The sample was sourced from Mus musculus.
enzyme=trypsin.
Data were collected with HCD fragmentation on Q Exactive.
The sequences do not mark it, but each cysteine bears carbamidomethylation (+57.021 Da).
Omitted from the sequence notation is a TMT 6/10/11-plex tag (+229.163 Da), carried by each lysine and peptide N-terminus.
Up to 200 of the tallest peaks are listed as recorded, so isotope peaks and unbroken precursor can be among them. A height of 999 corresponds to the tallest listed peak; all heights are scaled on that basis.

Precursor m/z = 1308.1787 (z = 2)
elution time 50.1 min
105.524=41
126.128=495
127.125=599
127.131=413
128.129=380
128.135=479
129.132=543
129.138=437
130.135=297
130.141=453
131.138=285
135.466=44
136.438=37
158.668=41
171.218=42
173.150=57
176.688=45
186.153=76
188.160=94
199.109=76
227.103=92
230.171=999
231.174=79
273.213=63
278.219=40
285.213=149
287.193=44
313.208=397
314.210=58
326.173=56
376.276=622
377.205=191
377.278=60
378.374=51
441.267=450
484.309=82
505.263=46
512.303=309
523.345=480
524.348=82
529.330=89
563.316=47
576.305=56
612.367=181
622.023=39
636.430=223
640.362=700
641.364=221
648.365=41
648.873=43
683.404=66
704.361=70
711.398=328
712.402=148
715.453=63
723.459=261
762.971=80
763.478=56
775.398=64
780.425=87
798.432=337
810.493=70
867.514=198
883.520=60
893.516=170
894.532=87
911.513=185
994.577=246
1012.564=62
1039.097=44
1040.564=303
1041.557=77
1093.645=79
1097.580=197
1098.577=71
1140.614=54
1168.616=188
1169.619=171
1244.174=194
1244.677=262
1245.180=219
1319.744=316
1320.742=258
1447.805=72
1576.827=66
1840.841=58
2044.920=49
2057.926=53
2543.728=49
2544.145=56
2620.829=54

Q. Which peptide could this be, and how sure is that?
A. M(+15.99)QAQASIEGAPEVTM(+15.99)SSLFK [0.99]

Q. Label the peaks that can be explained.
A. 126.13 reporter, 127.13 reporter, 127.13 reporter, 128.13 reporter, 128.14 reporter, 129.13 reporter, 129.14 reporter, 130.14 reporter, 130.14 reporter, 131.14 reporter, 230.17 cleaved tag, 231.17 cleaved tag 13C, 326.17 int(PEV), 376.28 y1, 377.21 b1, 377.28 y1 13C, 441.27 b2-CH4SO, 505.26 b2, 512.30 b3-CH4SO, 523.35 y2, 524.35 y2 13C, 576.31 b3, 636.43 y3, 640.36 b4-CH4SO, 641.36 b4-CH4SO 13C, 704.36 b4, 711.40 b5-CH4SO, 712.40 b5-CH4SO 13C, 723.46 y4, 775.40 b5, 798.43 b6-CH4SO, 810.49 y5, 911.51 b7-CH4SO, 994.58 y7-CH4SO, 1040.56 y7-H2O, 1093.65 y8-CH4SO, 1097.58 b9-CH4SO, 1098.58 b9-CH4SO 13C, 1140.61 y8-NH3, 1168.62 b10-CH4SO, 1169.62 b10-CH4SO 13C, 1319.74 y10-CH4SO, 1320.74 y10-CH4SO 13C, 1447.81 y12-CH4SO

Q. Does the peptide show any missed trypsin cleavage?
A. None.

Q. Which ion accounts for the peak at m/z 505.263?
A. m/z 505.263 corresponds to b2, i.e. the first 2 residues (MQ), charge 1+.